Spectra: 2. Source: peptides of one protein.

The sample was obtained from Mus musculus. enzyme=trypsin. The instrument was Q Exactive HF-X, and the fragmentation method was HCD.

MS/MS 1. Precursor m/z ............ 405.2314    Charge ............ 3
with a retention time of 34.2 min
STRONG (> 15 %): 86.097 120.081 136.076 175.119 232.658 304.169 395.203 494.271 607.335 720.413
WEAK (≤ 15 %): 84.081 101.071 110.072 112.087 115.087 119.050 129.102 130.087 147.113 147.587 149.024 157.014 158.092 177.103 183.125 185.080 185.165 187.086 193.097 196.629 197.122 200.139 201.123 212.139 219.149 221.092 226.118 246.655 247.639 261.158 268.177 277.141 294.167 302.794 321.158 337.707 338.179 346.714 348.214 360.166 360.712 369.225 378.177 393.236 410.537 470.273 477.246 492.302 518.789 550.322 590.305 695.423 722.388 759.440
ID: HRVVDLVGYR [confident]
Fragment assignments:
304.169  b5++
395.203  y3
607.335  b5
494.271  y4
86.097  Imm-L/I
136.076  Imm-Y
175.119  y1
720.413  b6
360.712  b6++
110.072  Imm-H
246.655  b4++
158.092  y1-NH3
722.388  y6
197.122  b3++
193.097  GY-CO internal
294.167  b2
378.177  y3-NH3
492.302  b4
147.587  b2++
277.141  b2-NH3
321.158  y2-NH3
221.092  GY internal
247.639  y4++
590.305  b5-NH3
112.087  Imm-R-NH3
470.273  RVVD internal
338.179  y2
393.236  b3
477.246  y4-NH3

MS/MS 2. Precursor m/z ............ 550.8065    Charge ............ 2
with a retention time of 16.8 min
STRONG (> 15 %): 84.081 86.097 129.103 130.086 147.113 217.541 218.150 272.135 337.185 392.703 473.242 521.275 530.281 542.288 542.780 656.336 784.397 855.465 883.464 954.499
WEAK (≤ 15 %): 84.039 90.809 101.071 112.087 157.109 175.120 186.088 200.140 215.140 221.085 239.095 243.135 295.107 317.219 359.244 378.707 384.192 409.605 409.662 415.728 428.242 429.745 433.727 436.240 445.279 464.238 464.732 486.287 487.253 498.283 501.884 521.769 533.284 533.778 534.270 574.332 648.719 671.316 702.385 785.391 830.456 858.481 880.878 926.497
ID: IERQEQVAK [confident]
Fragment assignments:
542.288  precursor-NH3++
147.113  y1
129.103  y1-H2O
218.150  y2
784.397  b6
392.703  b6++
130.086  y1-NH3
84.081  Imm-K-NH3
883.464  b7
86.097  Imm-L/I
954.499  b8
855.465  a7
656.336  b5
243.135  b2
200.140  y2-H2O
215.140  a2
429.745  y7++
317.219  y3
858.481  y7
384.192  b6-NH3++
433.727  b7-NH3++
101.071  Imm-Q
112.087  Imm-R-NH3
445.279  y4
702.385  y6

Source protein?
E3 ubiquitin-protein ligase TRIM56 (Trim56, Q80VI1).

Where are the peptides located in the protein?
HRVVDLVGYR (144-153), IERQEQVAK (295-303).

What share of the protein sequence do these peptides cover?
They cover 3% of the protein, 19 of its 734 residues.